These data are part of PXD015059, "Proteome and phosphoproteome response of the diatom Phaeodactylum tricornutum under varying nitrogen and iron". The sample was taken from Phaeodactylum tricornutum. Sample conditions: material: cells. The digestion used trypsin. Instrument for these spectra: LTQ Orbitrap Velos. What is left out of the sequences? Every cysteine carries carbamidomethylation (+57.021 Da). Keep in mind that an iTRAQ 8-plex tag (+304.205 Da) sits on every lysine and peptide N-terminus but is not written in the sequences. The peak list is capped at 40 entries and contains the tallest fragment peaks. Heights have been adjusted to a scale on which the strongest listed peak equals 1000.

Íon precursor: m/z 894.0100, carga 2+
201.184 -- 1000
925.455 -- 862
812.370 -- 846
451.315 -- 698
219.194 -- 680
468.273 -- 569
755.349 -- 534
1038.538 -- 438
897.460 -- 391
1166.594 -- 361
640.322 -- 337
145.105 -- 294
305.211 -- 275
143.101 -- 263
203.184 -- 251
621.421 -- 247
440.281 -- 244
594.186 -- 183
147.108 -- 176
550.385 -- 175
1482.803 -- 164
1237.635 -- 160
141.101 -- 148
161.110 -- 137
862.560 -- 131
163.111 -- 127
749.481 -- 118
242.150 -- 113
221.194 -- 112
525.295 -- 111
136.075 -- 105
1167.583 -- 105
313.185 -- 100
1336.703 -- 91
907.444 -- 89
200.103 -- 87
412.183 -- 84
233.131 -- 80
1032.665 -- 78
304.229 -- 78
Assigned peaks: 451.315 (y1+) | 550.385 (y2+) | 621.421 (y3+) | 749.481 (y4+) | 862.560 (y5+) | 1032.665 (y7+) | 468.273 (b1+) | 525.295 (b2+) | 640.322 (b3+) | 755.349 (b4+) | 812.370 (b5+) | 925.455 (b6+) | 1038.538 (b7+) | 1166.594 (b8+) | 1237.635 (b9+) | 1336.703 (b10+) | 907.444 (b6-H2O+) | 440.281 (a1+) | 897.460 (a6+) | 200.103 (int(QA)) | 242.150 (int(LQ)) | 313.185 (int(LQA)) | 136.075 (Y immonium) | 305.211 (cleaved tag)
Best candidate: YGDDGILQAVK
Match confidence: 99%
Molecular formula: C66[13C]14H131N19[15N]2O24; Theoretical neutral mass: 1786.0086 Da; Error: -1.8 ppm; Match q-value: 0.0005